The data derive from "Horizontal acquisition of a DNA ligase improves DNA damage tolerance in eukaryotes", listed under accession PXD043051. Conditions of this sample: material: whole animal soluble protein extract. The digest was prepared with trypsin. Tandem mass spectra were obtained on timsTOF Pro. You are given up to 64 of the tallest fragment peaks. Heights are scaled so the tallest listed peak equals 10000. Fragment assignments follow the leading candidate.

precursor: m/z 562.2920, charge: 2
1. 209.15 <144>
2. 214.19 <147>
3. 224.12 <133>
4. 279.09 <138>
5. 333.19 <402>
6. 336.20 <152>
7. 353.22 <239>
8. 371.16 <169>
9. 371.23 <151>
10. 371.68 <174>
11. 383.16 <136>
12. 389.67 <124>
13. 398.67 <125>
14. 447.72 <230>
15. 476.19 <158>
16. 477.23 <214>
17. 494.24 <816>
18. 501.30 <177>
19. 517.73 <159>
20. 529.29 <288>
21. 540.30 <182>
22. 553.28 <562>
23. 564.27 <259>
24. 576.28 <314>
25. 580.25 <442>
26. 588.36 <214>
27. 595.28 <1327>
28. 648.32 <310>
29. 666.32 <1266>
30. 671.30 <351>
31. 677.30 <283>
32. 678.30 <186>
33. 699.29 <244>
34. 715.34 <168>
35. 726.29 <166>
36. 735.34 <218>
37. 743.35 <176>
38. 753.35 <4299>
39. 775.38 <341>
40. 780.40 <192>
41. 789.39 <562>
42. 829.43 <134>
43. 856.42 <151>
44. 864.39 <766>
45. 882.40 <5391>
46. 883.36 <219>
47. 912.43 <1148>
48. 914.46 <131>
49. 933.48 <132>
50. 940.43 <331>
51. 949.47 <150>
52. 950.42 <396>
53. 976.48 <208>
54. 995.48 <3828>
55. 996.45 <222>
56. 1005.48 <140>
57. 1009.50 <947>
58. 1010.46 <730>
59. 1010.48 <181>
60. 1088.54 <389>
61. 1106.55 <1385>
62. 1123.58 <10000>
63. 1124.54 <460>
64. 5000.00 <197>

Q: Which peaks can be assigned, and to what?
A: 494.24 -> y4; 595.28 -> y5; 666.32 -> y6; 753.35 -> y7; 882.40 -> y8; 995.48 -> y9; 371.23 -> b3; 949.47 -> b9; 735.34 -> y7-H2O; 864.39 -> y8-H2O; 353.22 -> b3-H2O; 214.19 -> a2; 553.28 -> precursor-H2O^2+; 1123.58 -> precursor

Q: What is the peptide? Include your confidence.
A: KLESATGFDR
Confidence in the match: 99%